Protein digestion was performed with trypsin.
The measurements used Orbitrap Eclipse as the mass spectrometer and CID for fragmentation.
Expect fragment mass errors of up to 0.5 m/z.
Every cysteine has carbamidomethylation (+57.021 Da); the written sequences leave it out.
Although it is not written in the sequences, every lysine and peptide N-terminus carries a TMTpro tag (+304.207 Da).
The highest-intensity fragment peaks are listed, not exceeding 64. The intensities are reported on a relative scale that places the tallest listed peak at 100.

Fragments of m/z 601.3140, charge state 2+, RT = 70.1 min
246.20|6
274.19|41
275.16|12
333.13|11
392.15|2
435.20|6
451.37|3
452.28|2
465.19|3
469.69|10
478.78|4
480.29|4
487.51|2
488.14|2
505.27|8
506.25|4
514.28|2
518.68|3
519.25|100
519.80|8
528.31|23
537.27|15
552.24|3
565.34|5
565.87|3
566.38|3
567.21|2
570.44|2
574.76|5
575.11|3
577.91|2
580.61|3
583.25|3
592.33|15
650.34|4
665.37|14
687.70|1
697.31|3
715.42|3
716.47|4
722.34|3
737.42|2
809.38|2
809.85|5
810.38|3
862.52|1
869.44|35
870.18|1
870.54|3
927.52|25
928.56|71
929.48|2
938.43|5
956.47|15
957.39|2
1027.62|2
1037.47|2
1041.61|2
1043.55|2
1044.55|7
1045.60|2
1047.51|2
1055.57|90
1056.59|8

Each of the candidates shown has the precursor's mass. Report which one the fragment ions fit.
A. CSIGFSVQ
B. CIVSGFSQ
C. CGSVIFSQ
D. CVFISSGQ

(A)

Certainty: secure
Assigned peaks: y5-H2O 519.25 | b7 1055.57 | b5 869.44 | prec-H2O++ 592.33 | b6 956.47 | y5 537.27 | b3 665.37 | y3 333.13 | b7 13C 1056.59 | y2 246.20 | b6-H2O 938.43 | y4 480.29 | y6 650.34 | b4 722.34 | b2 552.24 | b1 465.19 | y7 737.42 | b6 13C 957.39